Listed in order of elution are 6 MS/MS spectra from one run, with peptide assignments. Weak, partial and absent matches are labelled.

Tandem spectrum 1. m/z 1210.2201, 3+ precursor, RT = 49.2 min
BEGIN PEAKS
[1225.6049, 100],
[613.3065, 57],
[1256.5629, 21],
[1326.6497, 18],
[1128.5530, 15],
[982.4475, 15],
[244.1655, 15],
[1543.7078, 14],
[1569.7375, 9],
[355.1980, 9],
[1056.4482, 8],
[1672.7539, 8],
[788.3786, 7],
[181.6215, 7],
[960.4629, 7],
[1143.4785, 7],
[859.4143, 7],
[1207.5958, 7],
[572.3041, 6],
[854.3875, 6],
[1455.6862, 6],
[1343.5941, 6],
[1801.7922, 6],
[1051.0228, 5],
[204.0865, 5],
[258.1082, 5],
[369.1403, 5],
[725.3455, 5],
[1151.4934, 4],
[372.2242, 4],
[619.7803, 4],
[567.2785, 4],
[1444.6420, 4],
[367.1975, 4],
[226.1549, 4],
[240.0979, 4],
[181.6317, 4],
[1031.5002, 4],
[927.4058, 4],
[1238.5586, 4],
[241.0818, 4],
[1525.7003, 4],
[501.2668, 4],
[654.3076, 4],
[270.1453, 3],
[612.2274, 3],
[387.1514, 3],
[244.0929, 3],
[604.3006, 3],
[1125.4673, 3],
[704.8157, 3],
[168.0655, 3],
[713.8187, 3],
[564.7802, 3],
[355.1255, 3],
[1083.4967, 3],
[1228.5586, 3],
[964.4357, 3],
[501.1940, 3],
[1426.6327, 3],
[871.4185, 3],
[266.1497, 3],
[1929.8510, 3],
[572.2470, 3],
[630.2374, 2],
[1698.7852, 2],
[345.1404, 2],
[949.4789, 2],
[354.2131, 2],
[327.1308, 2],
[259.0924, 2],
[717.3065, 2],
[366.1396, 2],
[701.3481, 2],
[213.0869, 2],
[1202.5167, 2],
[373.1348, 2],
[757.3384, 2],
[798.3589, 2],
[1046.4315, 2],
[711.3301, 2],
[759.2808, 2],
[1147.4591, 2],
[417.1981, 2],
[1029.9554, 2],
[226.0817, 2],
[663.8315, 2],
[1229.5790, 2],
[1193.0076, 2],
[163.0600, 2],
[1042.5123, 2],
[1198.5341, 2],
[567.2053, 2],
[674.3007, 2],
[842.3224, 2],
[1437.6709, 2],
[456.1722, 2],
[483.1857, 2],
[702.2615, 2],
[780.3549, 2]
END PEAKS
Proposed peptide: KPEPDGSSEESISTVEEQENETPPATASEAEQPK as its M+1 isotope (confidence 0.99)
Explained intensity: 82% | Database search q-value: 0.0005
Interpreted peaks: 1225.6049 is y12, 613.3065 is y12(2+), 1256.5629 is b12, 1326.6497 is y13, 1128.5530 is y11, 244.1655 is y2, 1543.7078 is b15, 1569.7375 is y15, 355.1980 is b3, 1056.4482 is b10, 1672.7539 is b16, 788.3786 is y7, 960.4629 is y9, 1143.4785 is b11, 859.4143 is y8, 1207.5958 is y12-18, 572.3041 is y5, 1455.6862 is y14, 1343.5941 is b13, 1801.7922 is b17, 258.1082 is internal EQ, 369.1403 is internal EEQ-18, 1151.4934 is b21(2+), 372.2242 is y3, 619.7803 is b12-18(2+), 567.2785 is b5, 1444.6420 is b14, 367.1975 is internal TPPA, 226.1549 is b2, 240.0979 is internal EQ-18, 1031.5002 is y10, 927.4058 is b9, 1238.5586 is b12-18, 241.0818 is internal EE-18, 1525.7003 is b15-18, 501.2668 is y4, 270.1453 is internal PAT, 387.1514 is internal EEQ, 244.0929 is internal EN, 604.3006 is y12-18(2+), 1125.4673 is b11-18, 713.8187 is b14-18(2+), 564.7802 is y11(2+), 355.1255 is internal ENE-18, 1083.4967 is y20-18(2+), 501.1940 is internal EQEN, 1426.6327 is b14-18, 266.1497 is internal PPA, 1929.8510 is b18, 572.2470 is b11(2+), 1698.7852 is y16, 345.1404 is internal NET, 354.2131 is y3-18, 327.1308 is internal NET-18, 259.0924 is internal EE, 701.3481 is y6, 213.0869 is internal PD, 373.1348 is internal ENE, 798.3589 is b8, 711.3301 is b7, 417.1981 is internal ESIS, 1029.9554 is b19(2+), 226.0817 is internal EN-18, 663.8315 is y13(2+), 1193.0076 is b22-18(2+), 780.3549 is b8-18

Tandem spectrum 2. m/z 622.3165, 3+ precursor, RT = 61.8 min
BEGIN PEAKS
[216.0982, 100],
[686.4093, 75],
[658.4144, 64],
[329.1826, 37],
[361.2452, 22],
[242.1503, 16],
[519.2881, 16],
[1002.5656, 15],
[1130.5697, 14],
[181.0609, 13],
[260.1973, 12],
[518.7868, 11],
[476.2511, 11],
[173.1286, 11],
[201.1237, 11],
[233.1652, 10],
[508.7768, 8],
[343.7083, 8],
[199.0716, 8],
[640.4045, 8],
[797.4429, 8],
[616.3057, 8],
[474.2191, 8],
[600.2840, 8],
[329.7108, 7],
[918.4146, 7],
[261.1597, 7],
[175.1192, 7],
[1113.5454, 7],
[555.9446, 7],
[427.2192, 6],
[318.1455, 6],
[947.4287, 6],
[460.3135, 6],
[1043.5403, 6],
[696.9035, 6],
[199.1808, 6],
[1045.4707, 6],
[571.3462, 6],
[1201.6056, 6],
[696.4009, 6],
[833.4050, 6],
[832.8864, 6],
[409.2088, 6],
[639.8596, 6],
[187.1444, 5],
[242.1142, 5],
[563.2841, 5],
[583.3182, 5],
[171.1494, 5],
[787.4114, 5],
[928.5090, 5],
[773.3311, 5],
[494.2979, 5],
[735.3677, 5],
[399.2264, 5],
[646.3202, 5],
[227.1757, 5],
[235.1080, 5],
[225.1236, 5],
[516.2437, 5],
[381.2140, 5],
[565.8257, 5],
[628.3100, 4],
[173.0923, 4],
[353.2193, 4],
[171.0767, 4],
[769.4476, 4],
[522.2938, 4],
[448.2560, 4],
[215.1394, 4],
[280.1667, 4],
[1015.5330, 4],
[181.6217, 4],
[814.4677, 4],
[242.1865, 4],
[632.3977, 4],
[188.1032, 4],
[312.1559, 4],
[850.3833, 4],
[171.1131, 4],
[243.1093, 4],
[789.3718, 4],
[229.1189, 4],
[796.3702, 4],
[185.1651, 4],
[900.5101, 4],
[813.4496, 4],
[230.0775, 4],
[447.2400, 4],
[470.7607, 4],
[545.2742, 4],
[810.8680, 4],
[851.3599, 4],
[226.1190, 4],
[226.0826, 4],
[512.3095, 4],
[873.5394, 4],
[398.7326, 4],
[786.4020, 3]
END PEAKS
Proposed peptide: unknown

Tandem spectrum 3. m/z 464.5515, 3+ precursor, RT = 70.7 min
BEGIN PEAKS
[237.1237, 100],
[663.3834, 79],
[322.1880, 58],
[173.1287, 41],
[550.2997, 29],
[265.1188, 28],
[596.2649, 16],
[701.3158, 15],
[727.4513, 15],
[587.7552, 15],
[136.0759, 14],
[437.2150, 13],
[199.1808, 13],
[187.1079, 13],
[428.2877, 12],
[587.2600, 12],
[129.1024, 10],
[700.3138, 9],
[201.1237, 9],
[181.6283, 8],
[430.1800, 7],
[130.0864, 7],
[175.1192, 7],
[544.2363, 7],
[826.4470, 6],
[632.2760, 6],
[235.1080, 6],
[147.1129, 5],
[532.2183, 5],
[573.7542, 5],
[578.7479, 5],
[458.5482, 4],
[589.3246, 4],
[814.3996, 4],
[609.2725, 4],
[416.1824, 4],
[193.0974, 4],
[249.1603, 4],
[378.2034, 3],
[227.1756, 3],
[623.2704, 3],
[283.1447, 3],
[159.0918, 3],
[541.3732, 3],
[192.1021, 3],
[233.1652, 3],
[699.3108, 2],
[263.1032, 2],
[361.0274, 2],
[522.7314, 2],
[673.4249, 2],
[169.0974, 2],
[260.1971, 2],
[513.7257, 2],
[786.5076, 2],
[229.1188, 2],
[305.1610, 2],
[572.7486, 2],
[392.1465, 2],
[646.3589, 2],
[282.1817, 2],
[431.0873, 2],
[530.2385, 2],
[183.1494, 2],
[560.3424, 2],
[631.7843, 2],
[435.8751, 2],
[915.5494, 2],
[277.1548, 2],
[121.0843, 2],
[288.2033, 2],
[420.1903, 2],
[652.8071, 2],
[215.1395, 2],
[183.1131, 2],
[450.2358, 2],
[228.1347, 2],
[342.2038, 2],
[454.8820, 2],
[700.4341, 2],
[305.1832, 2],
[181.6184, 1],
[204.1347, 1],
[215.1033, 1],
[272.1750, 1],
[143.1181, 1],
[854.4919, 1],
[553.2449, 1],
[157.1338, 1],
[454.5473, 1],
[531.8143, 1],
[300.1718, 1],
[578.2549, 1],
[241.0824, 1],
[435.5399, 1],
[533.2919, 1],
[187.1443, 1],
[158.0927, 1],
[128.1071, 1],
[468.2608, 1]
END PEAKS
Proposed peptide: SLFSSIGEVESAK with a calcium ion in place of two protons (+37.947 Da) (unlocalised) (confidence 0.55)
Interpreted peaks: 173.1287 is a2, 596.2649 is y11(2+), 587.7552 is y11-17(2+), 587.2600 is y11-18(2+), 129.1024 is y1-18, 201.1237 is b2, 130.0864 is y1-17, 147.1129 is y1, 458.5482 is precursor-18(3+), 522.7314 is y10(2+), 513.7257 is y10-18(2+), 435.8751 is y12(3+)+i, 652.8071 is y12(2+), 183.1131 is b2-18, 305.1832 is y3, 435.5399 is y12(3+), 533.2919 is y5

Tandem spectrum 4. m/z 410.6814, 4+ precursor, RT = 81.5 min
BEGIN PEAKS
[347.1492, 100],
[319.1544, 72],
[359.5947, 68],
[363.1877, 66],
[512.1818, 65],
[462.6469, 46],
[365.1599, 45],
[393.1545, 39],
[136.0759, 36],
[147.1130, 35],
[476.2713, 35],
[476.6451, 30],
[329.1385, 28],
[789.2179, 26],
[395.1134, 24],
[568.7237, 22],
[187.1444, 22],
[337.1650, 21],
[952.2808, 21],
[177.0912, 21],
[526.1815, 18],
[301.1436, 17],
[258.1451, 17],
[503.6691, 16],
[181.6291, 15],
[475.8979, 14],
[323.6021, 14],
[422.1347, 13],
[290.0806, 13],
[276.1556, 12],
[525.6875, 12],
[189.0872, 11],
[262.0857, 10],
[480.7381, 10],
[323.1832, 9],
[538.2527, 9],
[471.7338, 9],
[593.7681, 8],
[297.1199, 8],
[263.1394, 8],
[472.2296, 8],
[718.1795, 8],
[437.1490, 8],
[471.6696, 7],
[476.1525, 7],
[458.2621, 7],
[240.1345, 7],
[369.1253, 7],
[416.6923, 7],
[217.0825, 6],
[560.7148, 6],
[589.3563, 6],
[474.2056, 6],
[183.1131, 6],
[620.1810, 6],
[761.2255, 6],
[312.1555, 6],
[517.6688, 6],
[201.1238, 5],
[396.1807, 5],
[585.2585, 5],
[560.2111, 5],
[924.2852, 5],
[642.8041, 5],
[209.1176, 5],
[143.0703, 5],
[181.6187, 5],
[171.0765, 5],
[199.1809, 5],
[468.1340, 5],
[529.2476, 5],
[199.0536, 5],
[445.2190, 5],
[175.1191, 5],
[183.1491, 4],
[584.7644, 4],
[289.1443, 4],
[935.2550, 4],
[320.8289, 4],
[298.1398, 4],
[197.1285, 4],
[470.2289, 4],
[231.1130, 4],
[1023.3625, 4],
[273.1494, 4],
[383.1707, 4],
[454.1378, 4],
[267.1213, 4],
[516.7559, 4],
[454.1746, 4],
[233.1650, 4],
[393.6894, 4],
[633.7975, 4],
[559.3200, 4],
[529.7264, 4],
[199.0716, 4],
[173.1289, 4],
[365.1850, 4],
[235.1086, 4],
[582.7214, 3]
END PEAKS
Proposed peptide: C(cam)EFQDAYVLLSEK with a calcium ion in place of two protons (+37.947 Da); the site is not settled (confidence 0.90)
Interpreted peaks: 363.1877 is y3, 136.0759 is Imm-Y, 147.1130 is y1, 476.2713 is y4, 789.2179 is b6, 952.2808 is b7, 258.1451 is y2-18, 290.0806 is b2, 276.1556 is y2, 262.0857 is a2, 538.2527 is y9(2+), 593.7681 is y10-17(2+), 718.1795 is b5, 437.1490 is b3, 458.2621 is y4-18, 589.3563 is y5, 761.2255 is a6, 924.2852 is a7, 529.2476 is y9-18(2+), 935.2550 is b7-17

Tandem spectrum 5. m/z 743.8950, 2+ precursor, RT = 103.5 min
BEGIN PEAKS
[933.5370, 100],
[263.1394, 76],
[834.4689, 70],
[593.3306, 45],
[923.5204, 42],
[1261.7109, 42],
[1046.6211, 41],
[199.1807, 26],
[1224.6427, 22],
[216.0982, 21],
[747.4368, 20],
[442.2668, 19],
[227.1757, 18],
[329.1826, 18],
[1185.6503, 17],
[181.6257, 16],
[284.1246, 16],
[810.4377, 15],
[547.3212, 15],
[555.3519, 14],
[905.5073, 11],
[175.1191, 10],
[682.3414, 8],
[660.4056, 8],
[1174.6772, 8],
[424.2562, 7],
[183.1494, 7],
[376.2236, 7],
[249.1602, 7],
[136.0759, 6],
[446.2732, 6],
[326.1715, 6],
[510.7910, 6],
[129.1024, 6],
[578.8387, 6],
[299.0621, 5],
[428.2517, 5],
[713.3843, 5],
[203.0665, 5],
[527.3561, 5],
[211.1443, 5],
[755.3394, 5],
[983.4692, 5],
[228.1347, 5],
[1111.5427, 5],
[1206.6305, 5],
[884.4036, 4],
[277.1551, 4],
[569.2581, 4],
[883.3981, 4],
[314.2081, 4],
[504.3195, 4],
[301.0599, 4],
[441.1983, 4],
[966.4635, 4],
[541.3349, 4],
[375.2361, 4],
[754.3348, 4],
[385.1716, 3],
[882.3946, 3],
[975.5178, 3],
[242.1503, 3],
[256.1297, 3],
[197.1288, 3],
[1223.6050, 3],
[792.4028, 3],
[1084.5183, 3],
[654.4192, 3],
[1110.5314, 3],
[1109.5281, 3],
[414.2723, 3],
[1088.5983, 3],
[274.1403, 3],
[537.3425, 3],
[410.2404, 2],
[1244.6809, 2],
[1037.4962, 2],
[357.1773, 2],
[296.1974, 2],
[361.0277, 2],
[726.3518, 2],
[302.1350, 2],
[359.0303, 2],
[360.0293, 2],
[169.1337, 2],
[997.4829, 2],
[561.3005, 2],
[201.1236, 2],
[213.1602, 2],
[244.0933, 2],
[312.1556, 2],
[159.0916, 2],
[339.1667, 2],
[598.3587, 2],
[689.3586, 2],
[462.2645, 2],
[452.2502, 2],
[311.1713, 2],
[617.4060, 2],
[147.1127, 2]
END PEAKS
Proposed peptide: DSVPLDDQLKLPF (confidence 0.99)
Precursor mass error: +2.6 ppm | Explained intensity: 25% | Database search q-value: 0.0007
Interpreted peaks: 263.1394 is y2, 593.3306 is y10(2+), 1224.6427 is b11, 1185.6503 is y10, 284.1246 is b3-18, 682.3414 is internal PLDDQL, 376.2236 is y3, 326.1715 is internal PLD, 203.0665 is b2, 983.4692 is b9, 1206.6305 is b11-18, 569.2581 is internal PLDDQ, 504.3195 is y4, 441.1983 is internal PLDD, 975.5178 is y8, 1088.5983 is y9, 274.1403 is a3, 357.1773 is internal DQL, 302.1350 is b3, 617.4060 is y5

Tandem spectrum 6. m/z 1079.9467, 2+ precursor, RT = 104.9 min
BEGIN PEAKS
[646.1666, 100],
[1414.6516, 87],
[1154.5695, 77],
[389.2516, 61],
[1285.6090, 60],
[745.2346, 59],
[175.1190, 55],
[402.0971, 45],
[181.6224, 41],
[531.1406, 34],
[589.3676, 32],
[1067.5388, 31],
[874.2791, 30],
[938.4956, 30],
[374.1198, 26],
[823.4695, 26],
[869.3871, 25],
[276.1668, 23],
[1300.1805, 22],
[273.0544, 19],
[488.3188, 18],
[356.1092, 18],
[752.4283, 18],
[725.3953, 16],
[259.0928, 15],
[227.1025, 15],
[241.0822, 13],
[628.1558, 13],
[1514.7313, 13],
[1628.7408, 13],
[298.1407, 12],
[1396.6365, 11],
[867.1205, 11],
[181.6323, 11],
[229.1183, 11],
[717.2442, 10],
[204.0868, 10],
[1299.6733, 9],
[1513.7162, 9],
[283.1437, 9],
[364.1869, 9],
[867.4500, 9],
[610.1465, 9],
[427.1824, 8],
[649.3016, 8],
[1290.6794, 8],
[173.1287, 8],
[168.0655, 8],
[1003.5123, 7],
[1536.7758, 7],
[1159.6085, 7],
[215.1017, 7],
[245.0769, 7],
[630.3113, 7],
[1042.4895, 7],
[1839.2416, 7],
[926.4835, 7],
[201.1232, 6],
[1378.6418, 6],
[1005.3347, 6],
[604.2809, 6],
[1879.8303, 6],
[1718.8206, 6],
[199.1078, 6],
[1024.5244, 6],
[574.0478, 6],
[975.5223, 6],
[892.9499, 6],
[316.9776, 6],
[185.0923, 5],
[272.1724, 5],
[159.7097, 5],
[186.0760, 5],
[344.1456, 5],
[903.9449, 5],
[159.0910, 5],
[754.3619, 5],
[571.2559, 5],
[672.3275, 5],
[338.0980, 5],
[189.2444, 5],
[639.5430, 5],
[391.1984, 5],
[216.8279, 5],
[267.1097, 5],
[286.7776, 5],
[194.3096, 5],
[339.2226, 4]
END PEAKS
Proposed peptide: C(pyrocam)EEEDVEMSEDAYTVLTR (confidence 0.75)
Interpreted peaks: 646.1666 is b5, 1414.6516 is y12, 1154.5695 is y10, 389.2516 is y3, 1285.6090 is y11, 745.2346 is b6, 175.1190 is y1, 402.0971 is b3, 531.1406 is b4, 589.3676 is y5, 1067.5388 is y9, 874.2791 is b7, 938.4956 is y8, 374.1198 is internal EED, 823.4695 is y7, 276.1668 is y2, 273.0544 is b2, 488.3188 is y4, 356.1092 is internal EED-18, 752.4283 is y6, 259.0928 is internal EE, 241.0822 is internal EE-18, 628.1558 is b5-18, 1514.7313 is y13+i, 1628.7408 is y14, 1396.6365 is y12-18, 229.1183 is internal VE, 717.2442 is a6, 1513.7162 is y13, 364.1869 is internal YTV, 173.1287 is internal TV-28, 215.1017 is internal DV, 245.0769 is internal ED, 201.1232 is internal TV, 344.1456 is internal EDV

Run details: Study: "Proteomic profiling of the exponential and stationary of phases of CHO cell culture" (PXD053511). The sample was prepared from Cricetulus griseus. Conditions of this sample: strain: CHO-K1GS (non-antibody producing); material: cell pellet; medium: CD FortiCHO with 4 mM L-glutamine; treatment: cycloheximide before harvest; dose: 100 µg/ml for 5 min; time: 96 h (exponential phase). Proteolytic enzyme: trypsin. Spectra from Orbitrap Eclipse, fragmentation method HCD.